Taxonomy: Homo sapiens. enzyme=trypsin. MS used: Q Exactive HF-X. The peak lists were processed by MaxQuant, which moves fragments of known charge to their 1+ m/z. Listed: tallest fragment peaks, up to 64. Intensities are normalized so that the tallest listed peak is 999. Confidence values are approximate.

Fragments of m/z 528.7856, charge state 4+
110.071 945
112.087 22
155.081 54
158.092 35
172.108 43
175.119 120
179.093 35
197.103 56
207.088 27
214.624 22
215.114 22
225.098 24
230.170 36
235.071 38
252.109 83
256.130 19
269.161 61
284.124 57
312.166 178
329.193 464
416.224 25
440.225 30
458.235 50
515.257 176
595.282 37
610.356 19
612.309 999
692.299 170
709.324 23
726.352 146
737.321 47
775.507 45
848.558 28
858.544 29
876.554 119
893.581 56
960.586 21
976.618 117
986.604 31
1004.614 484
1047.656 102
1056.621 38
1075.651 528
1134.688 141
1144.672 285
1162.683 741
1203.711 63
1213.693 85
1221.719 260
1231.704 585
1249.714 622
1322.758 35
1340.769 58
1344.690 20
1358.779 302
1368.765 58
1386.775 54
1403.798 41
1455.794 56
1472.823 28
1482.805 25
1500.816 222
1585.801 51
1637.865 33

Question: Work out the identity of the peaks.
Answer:
175.119  y1 +R
329.193  y3 +PG
458.235  y4 +E
515.257  y5 +G
612.309  y6 +P
726.352  y7 +N
775.507  b3 +(tmt)-K(tmt)ST
876.554  b4 +T
1004.614  b5 +Q
1075.651  b6 +A
1162.683  b7 +S
1249.714  b8 +S
1386.775  b9 +H
1500.816  b10 +N
158.092  y1-NH3
215.114  y2-NH3
312.166  y3-NH3
440.225  y4-H2O
595.282  y6-NH3
709.324  y7-NH3
858.544  b4-H2O
986.604  b5-H2O
1144.672  b7-H2O
1231.704  b8-H2O
1368.765  b9-H2O
1482.805  b10-H2O
1637.865  b12-NH3
848.558  a4
976.618  a5
1047.656  a6
1134.688  a7
1221.719  a8
1358.779  a9
1472.823  a10
155.081  int(PG)
197.103  int(SH-CO)
207.088  int(SH-H2O)
225.098  int(SH)
252.109  int(HN)
284.124  int(PGE)
110.071  imm. H
112.087  imm. R-NH3
230.170  whole tag

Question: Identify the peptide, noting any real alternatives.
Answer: (tmt)-K(tmt)STTQASSHNPGEPGR (high)

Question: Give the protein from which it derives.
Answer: Specifically androgen-regulated gene protein (SARG, Q9BW04), residues 148 to 163.

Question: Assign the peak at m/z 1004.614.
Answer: You are looking at b5 at m/z 1004.614, which corresponds to the first 5 residues (KSTTQ), charge 1+.